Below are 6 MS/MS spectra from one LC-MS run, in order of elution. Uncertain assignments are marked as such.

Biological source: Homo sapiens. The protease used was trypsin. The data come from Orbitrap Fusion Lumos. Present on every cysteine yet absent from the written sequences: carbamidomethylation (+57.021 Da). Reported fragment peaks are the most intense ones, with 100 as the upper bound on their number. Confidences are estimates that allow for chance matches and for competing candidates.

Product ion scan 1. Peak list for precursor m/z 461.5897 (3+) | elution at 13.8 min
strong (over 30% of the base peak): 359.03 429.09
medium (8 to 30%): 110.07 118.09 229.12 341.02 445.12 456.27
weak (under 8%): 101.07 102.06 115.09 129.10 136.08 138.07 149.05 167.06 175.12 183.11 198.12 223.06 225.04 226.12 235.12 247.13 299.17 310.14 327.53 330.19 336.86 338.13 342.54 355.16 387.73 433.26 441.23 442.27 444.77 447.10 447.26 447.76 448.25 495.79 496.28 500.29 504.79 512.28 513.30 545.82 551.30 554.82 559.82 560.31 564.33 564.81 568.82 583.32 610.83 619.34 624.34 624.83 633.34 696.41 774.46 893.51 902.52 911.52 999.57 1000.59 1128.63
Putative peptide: HPIKHQGLPQEV
Probability: 85%
Also possible: none in contention
PTMs: none; Chemical formula: C62H99N19O17; Cleavages seen: 5 of 11; From protein: Alpha-S1-casein (CSN1S1, P02662); Taxon: Bos taurus; Peptide ends: one end was not made by the enzyme
Fragment ions: {"101.07": "Q immonium", "102.06": "E immonium", "110.07": "H immonium", "118.09": "y(1)", "229.12": "y(2)-H2O", "235.12": "b(2)", "247.13": "y(2)", "330.19": "b(3)-H2O", "355.16": "internal-PQE", "447.26": "b(8)-H2O^2", "447.76": "b(8)-NH3^2", "448.25": "b(8)-NH3^2 iso1", "456.27": "b(8)^2", "495.79": "b(9)-H2O^2", "496.28": "b(9)-NH3^2", "504.79": "b(9)^2", "559.82": "b(10)-H2O^2", "560.31": "b(10)-NH3^2", "568.82": "b(10)^2", "624.34": "y(6)-H2O", "624.83": "b(11)-NH3^2", "633.34": "b(11)^2", "893.51": "b(8)-H2O", "911.52": "b(8)"}

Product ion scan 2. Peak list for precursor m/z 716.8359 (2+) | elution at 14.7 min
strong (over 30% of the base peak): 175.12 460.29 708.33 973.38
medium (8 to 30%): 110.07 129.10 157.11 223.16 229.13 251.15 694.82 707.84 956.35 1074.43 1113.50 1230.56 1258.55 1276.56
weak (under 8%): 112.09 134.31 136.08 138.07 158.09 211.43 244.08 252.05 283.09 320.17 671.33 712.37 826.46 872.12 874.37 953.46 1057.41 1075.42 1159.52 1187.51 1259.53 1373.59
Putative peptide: RYCQYSDTLAR
Probability: 99%
Also possible: none in contention
PTMs: only the fixed ones; Chemical formula: C60H93N19O20S; Cleavages seen: 7 of 10; From protein: Lysozyme-like protein 4 (LYZL4, Q96KX0); Taxon: Homo sapiens; Peptide ends: one end was not made by the enzyme
Fragment ions: {"112.09": "R-NH3 immonium", "136.08": "Y immonium", "157.11": "y(1)-H2O", "158.09": "y(1)-NH3", "175.12": "y(1)", "229.13": "y(2)-NH3", "320.17": "b(2)", "460.29": "y(4)", "707.84": "parent-H2O^2", "708.33": "parent-NH3^2", "953.46": "y(8)", "956.35": "b(7)-NH3", "973.38": "b(7)", "1057.41": "b(8)-NH3", "1074.43": "b(8)", "1113.50": "y(9)", "1159.52": "a(9)", "1187.51": "b(9)", "1230.56": "a(10)", "1258.55": "b(10)", "1259.53": "y(10)-NH3", "1276.56": "y(10)"}

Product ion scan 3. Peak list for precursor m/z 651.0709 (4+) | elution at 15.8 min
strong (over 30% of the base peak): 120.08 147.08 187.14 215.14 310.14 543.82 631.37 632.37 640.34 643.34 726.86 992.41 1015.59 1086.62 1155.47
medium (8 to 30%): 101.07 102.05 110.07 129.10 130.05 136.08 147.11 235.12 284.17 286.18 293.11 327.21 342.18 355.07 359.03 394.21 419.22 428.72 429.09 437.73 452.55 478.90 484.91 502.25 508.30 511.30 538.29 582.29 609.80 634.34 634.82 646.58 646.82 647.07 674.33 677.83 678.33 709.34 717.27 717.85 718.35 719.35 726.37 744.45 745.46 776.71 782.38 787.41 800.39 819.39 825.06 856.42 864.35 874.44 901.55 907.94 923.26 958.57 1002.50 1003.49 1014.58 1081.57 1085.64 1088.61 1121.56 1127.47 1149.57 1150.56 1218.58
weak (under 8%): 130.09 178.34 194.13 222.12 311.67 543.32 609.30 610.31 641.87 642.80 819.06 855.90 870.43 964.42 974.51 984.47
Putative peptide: GRLPSEFSQFPHGQKGQ(+0.98)HYSGQK
Probability: 50%
Also possible: GRLPSEFSQFPHGQ(+0.98)KGQHYSGQK 45%
The doubt is over which residue is modified.
From protein: Semenogelin-1 (SEMG1, P04279); Taxon: Homo sapiens
Fragment ions (top candidate): {"101.07": "Q immonium", "102.05": "E immonium", "110.07": "H immonium", "120.08": "F immonium", "129.10": "y(1)-H2O", "130.09": "y(1)-NH3", "136.08": "Y immonium", "147.11": "y(1)", "311.67": "b(6)-H2O^2", "327.21": "b(3)", "394.21": "b(7)^2", "419.22": "y(4)", "428.72": "b(8)-H2O^2", "437.73": "b(8)^2", "452.55": "y(12)^3", "484.91": "y(13)^3", "511.30": "b(5)", "582.29": "y(5)", "609.80": "y(11)^2", "640.34": "b(6)", "646.58": "parent-H2O^4", "646.82": "parent-NH3^4", "647.07": "parent-NH3^4 iso1", "678.33": "y(12)^2", "717.85": "y(13)-H2O^2", "718.35": "y(13)-H2O^2 iso1", "719.35": "y(6)", "726.86": "y(13)^2", "787.41": "b(7)", "800.39": "y(14)^2", "819.06": "b(22)^3", "855.90": "y(15)-NH3^2", "856.42": "b(8)-H2O", "874.44": "b(8)", "907.94": "y(16)^2", "974.51": "a(9)", "984.47": "b(9)-H2O", "1002.50": "b(9)", "1003.49": "b(9) iso1", "1149.57": "b(10)", "1218.58": "y(11)"}

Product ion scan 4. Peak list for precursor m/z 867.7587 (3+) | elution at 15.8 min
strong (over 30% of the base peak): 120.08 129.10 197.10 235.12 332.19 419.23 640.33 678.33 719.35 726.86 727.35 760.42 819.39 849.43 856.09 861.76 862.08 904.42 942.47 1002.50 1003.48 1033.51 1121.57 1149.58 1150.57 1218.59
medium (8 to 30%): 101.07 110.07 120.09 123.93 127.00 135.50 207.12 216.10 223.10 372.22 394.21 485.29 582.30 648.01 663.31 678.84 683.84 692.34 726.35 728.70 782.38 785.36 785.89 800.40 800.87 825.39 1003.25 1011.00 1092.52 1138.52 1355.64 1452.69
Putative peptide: GRLPSEFSQFPHGQ(+0.98)KGQHYSGQK
Probability: 55%
Also possible: GRLPSEFSQFPHGQKGQ(+0.98)HYSGQK 10%
The doubt is over which residue is modified.
Fragment ions (top candidate): {"101.07": "Q immonium", "110.07": "H immonium", "120.08": "F immonium", "129.10": "y(1)-H2O", "197.10": "b(2)-NH3", "207.12": "internal-PH-CO", "216.10": "internal-SQ", "235.12": "internal-PH", "332.19": "y(3)", "394.21": "b(7)^2", "419.23": "y(4)", "582.30": "y(5)", "640.33": "b(6)", "678.33": "y(12)^2", "683.84": "b(12)-NH3^2", "692.34": "b(12)^2", "719.35": "y(6)", "726.86": "y(13)^2", "727.35": "y(13)^2 iso1", "785.36": "b(14)^2", "800.40": "y(14)^2", "849.43": "b(15)^2", "861.76": "parent-H2O^3", "862.08": "parent-NH3^3", "904.42": "y(8)", "1002.50": "b(9)", "1121.57": "a(10)", "1149.58": "b(10)", "1218.59": "y(11)", "1355.64": "y(12)", "1452.69": "y(13)"}

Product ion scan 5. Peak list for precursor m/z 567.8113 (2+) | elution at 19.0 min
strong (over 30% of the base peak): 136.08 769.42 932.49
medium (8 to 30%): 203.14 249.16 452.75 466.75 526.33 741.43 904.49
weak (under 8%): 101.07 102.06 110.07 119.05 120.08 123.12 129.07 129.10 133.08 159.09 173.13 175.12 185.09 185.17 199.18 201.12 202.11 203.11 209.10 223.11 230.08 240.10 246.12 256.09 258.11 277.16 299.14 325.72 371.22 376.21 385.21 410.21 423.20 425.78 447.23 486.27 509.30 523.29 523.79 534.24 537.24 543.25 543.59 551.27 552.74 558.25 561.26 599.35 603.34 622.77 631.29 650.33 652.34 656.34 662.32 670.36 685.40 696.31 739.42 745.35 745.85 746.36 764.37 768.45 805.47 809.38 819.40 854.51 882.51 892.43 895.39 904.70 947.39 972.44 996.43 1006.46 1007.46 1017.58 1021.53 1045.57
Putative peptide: ISERPSVYLA
Probability: 99%
Also possible: none in contention
PTMs: none; Chemical formula: C51H83N13O16; Cleavages seen: 7 of 9; From protein: Cylicin-2 (CYLC2, Q14093); Taxon: Homo sapiens; Peptide ends: one end was not made by the enzyme
Fragment ions: {"102.06": "E immonium", "136.08": "Y immonium", "173.13": "a(2)", "185.09": "internal-PS", "201.12": "b(2)", "203.14": "y(2)", "249.16": "internal-YL-CO", "277.16": "internal-YL", "376.21": "b(7)-H2O^2", "385.21": "b(7)^2", "447.23": "internal-PSVY", "466.75": "b(8)^2", "486.27": "b(4)", "523.29": "b(9)^2", "652.34": "b(6)-H2O", "670.36": "b(6)", "741.43": "a(7)", "769.42": "b(7)", "904.49": "a(8)", "932.49": "b(8)", "1017.58": "a(9)", "1021.53": "y(9)", "1045.57": "b(9)"}

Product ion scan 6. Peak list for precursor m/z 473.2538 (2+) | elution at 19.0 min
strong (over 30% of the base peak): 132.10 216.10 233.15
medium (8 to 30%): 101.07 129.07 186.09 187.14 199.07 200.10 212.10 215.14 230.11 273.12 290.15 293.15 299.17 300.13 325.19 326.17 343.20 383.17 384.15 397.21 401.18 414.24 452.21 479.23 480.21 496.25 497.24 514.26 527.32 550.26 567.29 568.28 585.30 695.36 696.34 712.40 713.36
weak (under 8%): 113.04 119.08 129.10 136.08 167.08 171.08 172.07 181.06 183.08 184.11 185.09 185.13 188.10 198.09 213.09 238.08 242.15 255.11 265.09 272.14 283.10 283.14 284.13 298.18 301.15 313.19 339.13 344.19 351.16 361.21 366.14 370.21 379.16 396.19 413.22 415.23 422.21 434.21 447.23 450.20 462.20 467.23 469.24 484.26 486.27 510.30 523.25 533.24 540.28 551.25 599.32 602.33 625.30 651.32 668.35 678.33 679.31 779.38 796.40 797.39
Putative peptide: TNGQLAQTL
Probability: 99%
Also possible: none in contention
PTMs: none; Chemical formula: C39H68N12O15; Cleavages seen: 7 of 8; From protein: Chymotrypsin-like elastase family member 1 (CELA1, Q9UNI1); Taxon: Homo sapiens; Peptide ends: one end was not made by the enzyme
Fragment ions: {"101.07": "Q immonium", "132.10": "y(1)", "172.07": "internal-NG", "185.13": "internal-LA", "186.09": "internal-GQ", "188.10": "a(2)", "198.09": "b(2)-H2O", "199.07": "b(2)-NH3", "200.10": "internal-AQ", "212.10": "internal-QT-H2O", "215.14": "y(2)-H2O", "216.10": "b(2)", "230.11": "internal-QT", "233.15": "y(2)", "242.15": "internal-QL", "255.11": "b(3)-H2O", "273.12": "b(3)", "283.14": "internal-AQT-H2O", "299.17": "internal-GQL", "300.13": "internal-NGQ", "301.15": "internal-AQT", "313.19": "internal-QLA", "343.20": "y(3)-H2O", "361.21": "y(3)", "370.21": "internal-GQLA", "383.17": "b(4)-H2O", "384.15": "b(4)-NH3", "401.18": "b(4)", "413.22": "internal-NGQL", "414.24": "y(4)-H2O", "486.27": "a(5)", "496.25": "b(5)-H2O", "497.24": "b(5)-NH3", "514.26": "b(5)", "527.32": "y(5)-H2O", "567.29": "b(6)-H2O", "568.28": "b(6)-NH3", "585.30": "b(6)", "696.34": "b(7)-NH3", "712.40": "y(7)-H2O", "713.36": "b(7)", "796.40": "b(8)-H2O", "797.39": "b(8)-NH3"}